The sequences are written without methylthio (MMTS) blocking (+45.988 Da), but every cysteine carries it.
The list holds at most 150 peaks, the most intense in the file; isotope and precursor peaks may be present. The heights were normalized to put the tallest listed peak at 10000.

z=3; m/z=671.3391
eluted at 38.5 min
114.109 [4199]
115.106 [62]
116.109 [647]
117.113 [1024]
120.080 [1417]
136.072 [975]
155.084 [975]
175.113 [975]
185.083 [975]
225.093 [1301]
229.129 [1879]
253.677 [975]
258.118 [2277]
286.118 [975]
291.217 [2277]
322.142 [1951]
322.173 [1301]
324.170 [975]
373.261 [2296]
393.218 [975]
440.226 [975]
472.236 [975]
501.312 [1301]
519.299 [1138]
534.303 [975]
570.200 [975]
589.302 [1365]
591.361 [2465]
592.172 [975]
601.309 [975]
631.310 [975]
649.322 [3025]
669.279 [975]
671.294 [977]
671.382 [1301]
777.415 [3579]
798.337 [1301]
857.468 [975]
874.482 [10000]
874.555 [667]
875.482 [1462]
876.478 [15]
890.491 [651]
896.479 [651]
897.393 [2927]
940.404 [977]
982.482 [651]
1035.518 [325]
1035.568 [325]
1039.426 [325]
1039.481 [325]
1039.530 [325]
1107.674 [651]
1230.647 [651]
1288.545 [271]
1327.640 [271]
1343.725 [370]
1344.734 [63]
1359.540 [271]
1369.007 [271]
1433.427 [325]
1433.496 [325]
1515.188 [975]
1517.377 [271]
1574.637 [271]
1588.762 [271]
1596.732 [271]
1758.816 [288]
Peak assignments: 175.11 (y1 +R); 373.26 (y3 +VV); 591.36 (y5 +AF); 777.42 (y7 +GE); 874.48 (y8 +P); 1230.65 (y11 +DIQ); 1343.73 (y12 +L); 570.20 (b5); 669.28 (b6 +V); 897.39 (b8 +LD); 857.47 (y8-NH3); 324.17 (internal SHV); 534.30 (internal PSHVL); 649.32 (internal PSHVLD); 120.08 (immonium F); 875.48 (y8 M+1); 876.48 (y8 M+2); 1344.73 (y12 M+1)
Best match: VCPSHVLDIQPGEAFVVR (99%)
Molecular formula: C89H142N24O25S2 | Precursor error: -3.2 ppm | Matched intensity: 43% | Bonds covered: 9 of 17 | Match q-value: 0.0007 | Taxon: Corchorus olitorius | Precursor neutral mass: 2010.995 Da | Residues whose order the peaks leave open: V1-H5, I9-Q10, G12-E13, A14-F15

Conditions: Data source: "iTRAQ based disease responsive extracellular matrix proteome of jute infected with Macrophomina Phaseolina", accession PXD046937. The sample derives from Corchorus olitorius. Sample details: run type: fraction series; material: seedling extracellular matrix; extract: CaCl2-extracted cell wall proteins; itraq mix: uninfected control (114), Macrophomina phaseolina infected 24 h (115), 48 h (116), 96 h (117); fraction: SCX fraction 8. Proteolysis was carried out with trypsin. Tandem mass spectra were obtained on TripleTOF 6600.